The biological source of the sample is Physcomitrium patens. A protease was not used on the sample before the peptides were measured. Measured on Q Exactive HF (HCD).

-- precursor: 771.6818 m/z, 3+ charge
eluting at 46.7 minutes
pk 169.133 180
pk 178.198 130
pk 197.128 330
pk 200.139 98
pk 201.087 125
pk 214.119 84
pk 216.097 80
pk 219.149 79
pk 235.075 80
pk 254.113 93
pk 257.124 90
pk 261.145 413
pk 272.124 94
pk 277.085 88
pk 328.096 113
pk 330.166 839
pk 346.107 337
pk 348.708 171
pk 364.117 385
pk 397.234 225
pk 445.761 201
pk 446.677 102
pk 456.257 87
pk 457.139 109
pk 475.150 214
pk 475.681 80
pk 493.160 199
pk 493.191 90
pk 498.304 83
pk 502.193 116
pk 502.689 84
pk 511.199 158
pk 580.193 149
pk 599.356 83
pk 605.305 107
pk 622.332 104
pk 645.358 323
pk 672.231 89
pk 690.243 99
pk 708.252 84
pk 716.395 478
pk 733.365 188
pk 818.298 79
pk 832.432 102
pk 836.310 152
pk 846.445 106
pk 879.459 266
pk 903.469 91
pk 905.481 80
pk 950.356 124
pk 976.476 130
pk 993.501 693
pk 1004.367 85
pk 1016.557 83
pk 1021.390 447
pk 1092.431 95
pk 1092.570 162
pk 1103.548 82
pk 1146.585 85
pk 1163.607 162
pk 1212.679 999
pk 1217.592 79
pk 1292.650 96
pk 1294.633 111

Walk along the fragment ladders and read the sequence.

Precursor neutral mass is 2312.024 Da (m/z 771.6818, charge state 3+).

Starting from water plus a proton (19.018), the y series reads from the C-terminus:
y2 261.145: +242.127 = perhaps E + L/I, or K + N (order unknown)
y? 645.358: +384.213 = unidentified residues
y? 716.395: +71.037 = A
y? 879.459: +163.064 = Y
y? 993.501: +114.042 = N
y? 1092.570: +99.069 = V
y? 1163.607: +71.037 = A
y? 1292.650: +129.043 = E
From: last y ion; to: whole peptide (MH+); difference: 1020.38 = unidentified residues

Starting from a proton (1.007), the b series reads from the N-terminus:
b? 364.117: +363.110 = unidentified residues
b? 493.160: +129.043 = E
b? 580.193: +87.033 = S
b? 708.252: +128.059 = Q
b? 836.310: +128.058 = Q
b? 950.356: +114.046 = N
b? 1021.390: +71.034 = A

So far the sequence reads [363.110 Da]ESQQNAEAVNYA[384.213 Da][242.127 Da], with masses in place of the unread parts.

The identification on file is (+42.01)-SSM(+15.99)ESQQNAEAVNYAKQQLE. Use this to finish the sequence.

The gap of 363.110 is (+42.01)-SSM(+15.99), calculated 363.110.
The gap of 384.213 is KQQ, calculated 384.212.
The gap of 242.127 is LE, calculated 242.127.
Whole peptide: calculated 2312.023 Da, measured 2312.024.

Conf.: 99%
Ions assigned: {"993.501": "y8", "716.395": "y6", "1021.390": "b9", "261.145": "y2", "364.117": "b3", "346.107": "b3-H2O", "645.358": "y5", "879.459": "y7", "475.150": "b4-H2O", "493.160": "b4", "1163.607": "y10", "1092.570": "y9", "836.310": "b7", "580.193": "b5", "976.476": "y8-NH3", "201.087": "internal AE", "950.356": "b8", "690.243": "b6-H2O", "200.139": "internal AK", "1292.650": "y11", "272.124": "internal AEA", "254.113": "internal AEA-H2O", "257.124": "internal QQ", "277.085": "internal M(+15.99)E", "456.257": "internal AKQQ", "1004.367": "b9-NH3", "1146.585": "y10-NH3", "214.119": "internal VN", "708.252": "b6", "498.304": "internal KQQL", "235.075": "internal SM(+15.99)", "216.097": "internal SQ", "818.298": "b7-H2O"}